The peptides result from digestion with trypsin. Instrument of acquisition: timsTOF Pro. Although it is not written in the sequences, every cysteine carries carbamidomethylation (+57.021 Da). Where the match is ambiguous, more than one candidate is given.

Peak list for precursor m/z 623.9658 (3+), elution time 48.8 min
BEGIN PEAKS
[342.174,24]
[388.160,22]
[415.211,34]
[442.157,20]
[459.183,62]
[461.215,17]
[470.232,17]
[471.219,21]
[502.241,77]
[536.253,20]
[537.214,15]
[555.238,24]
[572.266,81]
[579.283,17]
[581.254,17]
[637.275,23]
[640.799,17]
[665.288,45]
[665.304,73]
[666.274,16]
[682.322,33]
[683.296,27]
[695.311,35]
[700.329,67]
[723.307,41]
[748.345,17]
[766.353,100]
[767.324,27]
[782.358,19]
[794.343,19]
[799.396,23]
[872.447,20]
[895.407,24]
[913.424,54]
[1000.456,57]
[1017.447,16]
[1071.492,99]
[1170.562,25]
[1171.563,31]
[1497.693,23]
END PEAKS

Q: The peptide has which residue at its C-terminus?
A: Lysine (K).

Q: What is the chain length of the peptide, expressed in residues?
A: 16 amino acid residues.

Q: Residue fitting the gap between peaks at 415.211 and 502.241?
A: The step is 87.030; serine (S) has residue mass 87.032 and matches it.

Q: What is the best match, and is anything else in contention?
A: {"TENNLQVASFTYSHMK": 0.99}

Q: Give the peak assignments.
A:
internal NNL	342.174
internal YSH	388.160
y3	415.211
b4-NH3	442.157
b4	459.183
internal NNLQ	470.232
internal ENNL	471.219
y4	502.241
y9 2+	536.253
b5-NH3	555.238
b5	572.266
y11-H2O 2+	640.799
y5	665.304
b6-H2O	682.322
b6-NH3	683.296
b6	700.329
y6-H2O	748.345
y6	766.353
b7-NH3	782.358
b7	799.396
y7-H2O	895.407
y7	913.424
y8	1000.456
y9	1071.492
y10	1170.562
y10 isotope	1171.563

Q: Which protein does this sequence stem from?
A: Phosvitin (A0A8K9UXD9, Oncorhynchus mykiss), residues 570 to 585; it is shared, with other genes numbering 8.

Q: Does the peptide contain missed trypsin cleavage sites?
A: No missed sites.

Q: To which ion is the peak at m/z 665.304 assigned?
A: The ion observed at m/z 665.304 is y5. It represents the last 5 residues (YSHMK), charge 1+.

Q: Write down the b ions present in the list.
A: b4, b5, b6 and b7.